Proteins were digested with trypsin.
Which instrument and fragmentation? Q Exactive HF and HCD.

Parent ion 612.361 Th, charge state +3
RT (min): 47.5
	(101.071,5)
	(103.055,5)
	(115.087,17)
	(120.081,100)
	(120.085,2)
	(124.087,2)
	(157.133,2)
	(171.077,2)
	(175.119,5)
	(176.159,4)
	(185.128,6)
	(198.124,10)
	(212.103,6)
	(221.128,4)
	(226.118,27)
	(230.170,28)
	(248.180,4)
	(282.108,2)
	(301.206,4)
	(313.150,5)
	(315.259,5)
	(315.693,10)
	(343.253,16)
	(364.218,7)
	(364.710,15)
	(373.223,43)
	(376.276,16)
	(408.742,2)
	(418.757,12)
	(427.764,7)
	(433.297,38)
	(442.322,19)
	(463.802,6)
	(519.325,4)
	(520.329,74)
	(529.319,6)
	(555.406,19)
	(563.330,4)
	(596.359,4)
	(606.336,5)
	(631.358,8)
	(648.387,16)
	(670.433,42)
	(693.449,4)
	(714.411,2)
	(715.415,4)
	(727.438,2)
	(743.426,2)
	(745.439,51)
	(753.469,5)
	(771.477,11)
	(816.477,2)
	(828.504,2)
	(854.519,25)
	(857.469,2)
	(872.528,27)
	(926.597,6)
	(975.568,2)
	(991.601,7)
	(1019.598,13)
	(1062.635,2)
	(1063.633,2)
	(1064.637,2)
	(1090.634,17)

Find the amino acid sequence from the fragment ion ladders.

Precursor m/z 612.361 at 3+ works out to 1834.061 Da neutral mass.

y ladder from the C-terminus, baseline water + proton = 19.018:
y1 376.276: +357.258 = K(+229.16)
y2 433.297: +57.021 = G
y3 520.329: +87.032 = S
y4 648.387: +128.058 = Q
y5 745.439: +97.052 = P
y6 816.477: +71.038 = A
Step from the final y ion to the whole peptide (MH+): 1018.59 = residues left unassigned

Here is the b series, read from the N-terminus and starting from a proton (1.007):
b1 343.253: +342.246 = L/I with the terminal +229.16
b2 442.322: +99.069 = V
b3 555.406: +113.084 = L/I
b4 670.433: +115.027 = a mass that would fit D
b5 771.477: +101.044 = T
b6 872.528: +101.051 = T
b7 1019.598: +147.070 = F
b8 1090.634: +71.036 = A

Result: [TMT6plex]-LVL[115.027]TTFAPQSGK[TMT6plex], incomplete where a mass is shown. Leu and Ile weigh the same, so both are written L.

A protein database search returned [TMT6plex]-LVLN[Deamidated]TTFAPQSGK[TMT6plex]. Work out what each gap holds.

115.027 Da is N[Deamidated], whose residues add up to 115.027.
Calculated mass 1834.061 Da; observed 1834.061 Da.

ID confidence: 0.99
Ions assigned: 101.071 imm Q; 120.081 imm F; 198.124 int(PQ-CO); 226.118 int(PQ); 230.170 whole tag; 313.150 int(PQS); 315.259 a1; 315.693 y4-H2O++; 343.253 b1; 364.218 y5-H2O++; 364.710 y5-NH3++; 373.223 y5++; 376.276 y1; 408.742 y6++; 433.297 y2; 442.322 b2; 520.329 y3; 555.406 b3; 631.358 y4-NH3; 648.387 y4; 670.433 b4; 745.439 y5; 753.469 b5-H2O; 771.477 b5; 816.477 y6; 854.519 b6-H2O; 872.528 b6; 991.601 a7; 1019.598 b7; 1062.635 a8; 1063.633 a8 iso1; 1064.637 a8 iso2; 1090.634 b8